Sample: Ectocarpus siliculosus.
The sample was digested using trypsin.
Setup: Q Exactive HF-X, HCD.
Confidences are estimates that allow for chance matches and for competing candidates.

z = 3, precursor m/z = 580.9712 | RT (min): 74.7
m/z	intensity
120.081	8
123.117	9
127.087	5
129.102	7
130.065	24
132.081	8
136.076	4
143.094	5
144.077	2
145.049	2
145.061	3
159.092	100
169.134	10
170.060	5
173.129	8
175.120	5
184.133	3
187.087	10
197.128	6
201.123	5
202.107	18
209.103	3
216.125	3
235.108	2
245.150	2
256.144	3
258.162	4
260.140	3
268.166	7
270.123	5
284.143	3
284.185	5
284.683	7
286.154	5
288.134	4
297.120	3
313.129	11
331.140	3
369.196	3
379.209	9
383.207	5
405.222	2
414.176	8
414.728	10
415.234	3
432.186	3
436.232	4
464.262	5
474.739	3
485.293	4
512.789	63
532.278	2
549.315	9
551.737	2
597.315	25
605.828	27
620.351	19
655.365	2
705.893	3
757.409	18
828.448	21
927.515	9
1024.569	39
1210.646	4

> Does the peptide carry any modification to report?
None.

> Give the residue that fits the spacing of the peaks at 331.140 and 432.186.
With a residue mass of 101.048, threonine (T) matches the gap of 101.046.

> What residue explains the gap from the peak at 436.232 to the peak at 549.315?
The step is 113.083; leucine or isoleucine (L/I) has residue mass 113.084 and matches it.

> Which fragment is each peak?
y_1 at 175.120, y_3 at 436.232, y_4 at 549.315, y_5 at 620.351, y_6 at 757.409, y_6++ at 379.209, y_7 at 828.448, y_7++ at 414.728, y_8 at 927.515, y_8++ at 464.262, y_9 at 1024.569, y_9++ at 512.789, y_10 at 1210.646, y_10++ at 605.828, y_11++ at 655.365, y_12++ at 705.893, b_2 at 145.061, b_3 at 331.140, b_4 at 432.186, y_10-NH3++ at 597.315, b_3-H2O at 313.129, b_4-H2O at 414.176, internal PV-CO at 169.134, internal TV-CO at 173.129, internal PV at 197.128, internal TV at 201.123, internal AH at 209.103, internal VW-CO at 258.162, internal WT-CO at 260.140, internal PVA at 268.166, internal WT-H2O at 270.123, internal VW at 286.154, internal WT at 288.134, internal VWP at 383.207, internal PVAH at 405.222, F immonium at 120.081, W immonium at 159.092

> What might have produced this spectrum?
GSWTVWPVAHAINFR
Estimated probability: 0.99
Other possibilities: none close

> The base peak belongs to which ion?
m/z 159.092 is assigned as W immonium, that is, the immonium ion of tryptophan.

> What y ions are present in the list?
y1, y3, y4, y5, y6, y7, y8, y9, y10, y11 and y12.

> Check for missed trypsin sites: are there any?
The peptide contains none.